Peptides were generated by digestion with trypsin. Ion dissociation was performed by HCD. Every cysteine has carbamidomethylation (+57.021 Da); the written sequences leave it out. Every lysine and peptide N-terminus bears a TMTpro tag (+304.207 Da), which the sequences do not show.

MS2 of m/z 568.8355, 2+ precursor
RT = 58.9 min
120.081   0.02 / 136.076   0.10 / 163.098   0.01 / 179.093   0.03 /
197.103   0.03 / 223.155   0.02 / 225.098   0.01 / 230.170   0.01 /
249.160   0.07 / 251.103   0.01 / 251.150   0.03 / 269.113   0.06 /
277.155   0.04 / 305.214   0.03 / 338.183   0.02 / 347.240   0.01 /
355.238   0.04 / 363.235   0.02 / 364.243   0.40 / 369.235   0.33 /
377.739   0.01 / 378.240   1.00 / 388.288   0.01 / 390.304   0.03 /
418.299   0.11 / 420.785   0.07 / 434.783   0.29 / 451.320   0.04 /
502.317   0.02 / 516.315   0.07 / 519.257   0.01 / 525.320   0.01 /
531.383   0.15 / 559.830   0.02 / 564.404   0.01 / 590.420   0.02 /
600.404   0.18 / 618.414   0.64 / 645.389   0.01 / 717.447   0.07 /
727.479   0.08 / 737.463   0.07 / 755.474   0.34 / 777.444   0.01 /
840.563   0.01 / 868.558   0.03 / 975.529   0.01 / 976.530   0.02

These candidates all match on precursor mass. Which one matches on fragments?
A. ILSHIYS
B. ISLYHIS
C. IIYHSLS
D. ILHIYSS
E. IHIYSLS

The answer is A, ILSHIYS. Matched b and y ions: 10 for A, 4 for B, 3 for C, 3 for D and 2 for E.

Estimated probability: 0.98
Explained peaks:
| m/z | ion |
|---|---|
| 269.113 | y2 |
| 519.257 | y4 |
| 418.299 | b1 |
| 531.383 | b2 |
| 618.414 | b3 |
| 755.474 | b4 |
| 378.240 | b4++ |
| 868.558 | b5 |
| 434.783 | b5++ |
| 516.315 | b6++ |
| 251.103 | y2-H2O |
| 600.404 | b3-H2O |
| 737.463 | b4-H2O |
| 369.235 | b4-H2O++ |
| 390.304 | a1 |
| 590.420 | a3 |
| 727.479 | a4 |
| 840.563 | a5 |
| 559.830 | precursor-H2O++ |
| 197.103 | int(SH-CO) |
| 223.155 | int(HI-CO) |
| 225.098 | int(SH) |
| 249.160 | int(IY-CO) |
| 251.150 | int(HI) |
| 277.155 | int(IY) |
| 338.183 | int(LSH) |
| 136.076 | immonium Y |
| 305.214 | intact tag |